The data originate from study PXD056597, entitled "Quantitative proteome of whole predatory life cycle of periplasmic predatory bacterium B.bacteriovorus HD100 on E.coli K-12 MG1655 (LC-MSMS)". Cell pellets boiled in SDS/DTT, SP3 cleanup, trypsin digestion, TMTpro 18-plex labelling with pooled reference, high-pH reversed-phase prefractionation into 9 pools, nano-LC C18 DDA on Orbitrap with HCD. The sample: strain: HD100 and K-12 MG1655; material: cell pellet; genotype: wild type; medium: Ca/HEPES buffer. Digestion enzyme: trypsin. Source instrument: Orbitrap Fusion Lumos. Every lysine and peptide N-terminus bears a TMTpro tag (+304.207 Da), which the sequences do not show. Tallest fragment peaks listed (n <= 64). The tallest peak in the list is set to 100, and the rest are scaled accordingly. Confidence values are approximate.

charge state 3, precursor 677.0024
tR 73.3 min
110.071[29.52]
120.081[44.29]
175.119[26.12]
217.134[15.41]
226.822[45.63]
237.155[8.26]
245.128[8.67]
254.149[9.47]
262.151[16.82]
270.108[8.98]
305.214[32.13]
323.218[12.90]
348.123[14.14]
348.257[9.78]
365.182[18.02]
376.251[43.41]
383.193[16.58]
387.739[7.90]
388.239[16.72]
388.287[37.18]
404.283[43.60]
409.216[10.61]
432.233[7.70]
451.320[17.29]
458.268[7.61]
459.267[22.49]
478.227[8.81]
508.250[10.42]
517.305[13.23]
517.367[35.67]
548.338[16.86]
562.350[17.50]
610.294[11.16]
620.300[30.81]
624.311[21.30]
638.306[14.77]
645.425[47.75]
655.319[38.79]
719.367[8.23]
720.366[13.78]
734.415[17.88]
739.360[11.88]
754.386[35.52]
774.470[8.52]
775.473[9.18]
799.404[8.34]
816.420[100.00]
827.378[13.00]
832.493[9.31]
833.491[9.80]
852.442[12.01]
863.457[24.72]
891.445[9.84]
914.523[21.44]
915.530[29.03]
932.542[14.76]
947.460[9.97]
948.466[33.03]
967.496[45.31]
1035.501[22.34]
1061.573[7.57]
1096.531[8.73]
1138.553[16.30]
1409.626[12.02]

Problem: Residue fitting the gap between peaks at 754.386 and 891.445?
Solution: Difference 137.059, in line with histidine (H) (residue mass 137.059).

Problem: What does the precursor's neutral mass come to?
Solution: Applying (m/z − 1.00728) × 3 yields 2027.985 Da.

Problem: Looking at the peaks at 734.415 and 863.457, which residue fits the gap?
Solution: The difference is 129.042, which corresponds to glutamate (E), residue mass 129.043.

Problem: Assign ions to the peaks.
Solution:
175.119 y1 +R
508.250 y4 +FAD
655.319 y5 +F
754.386 y6 +V
891.445 y7 +H
948.466 y8 +G
1035.501 y9 +S
1409.626 y13
827.378 y15^2+ +PF
376.251 b1 +A
734.415 b5
863.457 b6 +E
1138.553 b9 +MSG
638.306 b10^2+ +H
348.257 a1
348.123 internal EMS
110.071 H immonium
120.081 F immonium
305.214 intact tag

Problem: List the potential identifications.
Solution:
1) APFGGEMSGHVFFADR: 99%
Likely interfering peptide: VLQEGTFMPVGATESR (3+), giving y2 262.151, b2 517.367, y6 620.300, b3 645.425, y7 719.367, b4 774.470, y8 816.420, b6 932.542, y9 947.460